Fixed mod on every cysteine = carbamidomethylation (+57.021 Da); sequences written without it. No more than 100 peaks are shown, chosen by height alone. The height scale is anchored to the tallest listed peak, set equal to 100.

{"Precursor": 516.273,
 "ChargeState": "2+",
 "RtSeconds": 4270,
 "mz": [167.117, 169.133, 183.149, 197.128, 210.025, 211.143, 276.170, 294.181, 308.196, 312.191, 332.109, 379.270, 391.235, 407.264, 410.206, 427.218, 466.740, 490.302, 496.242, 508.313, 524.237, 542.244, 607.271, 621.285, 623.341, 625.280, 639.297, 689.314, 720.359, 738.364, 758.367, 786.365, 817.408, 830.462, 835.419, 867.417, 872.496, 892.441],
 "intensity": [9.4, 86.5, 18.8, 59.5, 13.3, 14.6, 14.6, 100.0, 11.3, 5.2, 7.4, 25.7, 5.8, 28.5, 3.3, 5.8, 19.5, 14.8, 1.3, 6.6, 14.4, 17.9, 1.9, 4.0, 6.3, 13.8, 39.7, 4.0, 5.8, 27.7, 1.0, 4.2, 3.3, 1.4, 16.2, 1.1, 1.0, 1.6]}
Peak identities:
y5	625.28
y7 +PL	835.42
b2 +[Delta:H(2)C(2)]-VA	197.13
b3 +P	294.18
b4 +L	407.26
b6 +SE	623.34
b7 +D	738.36
y5-H2O	607.27
y7-H2O	817.41
b3-H2O	276.17
b7-H2O	720.36
b8-H2O	867.42
a2	169.13
a4	379.27
int(PL-CO)	183.15
int(PL)	211.14
int(SED)	332.11
int(PLSE)	427.22
int(PLSED)	542.24
int(PLSEDF)	689.31
Likeliest peptide: [Delta:H(2)C(2)]-VAPLSEDFK
Reliability: 0.85
Mods: an acetaldehyde adduct on the N-terminus; Theoretical neutral mass: 1030.5335 Da; Explained intensity: 74%; Bonds covered: 5 of 8; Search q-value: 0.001

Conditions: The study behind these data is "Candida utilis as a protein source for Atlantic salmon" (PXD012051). Material from Salmo salar was analysed. Sample conditions: material: blood plasma. The digesting enzyme was trypsin. Mass spectrometer used: Q Exactive.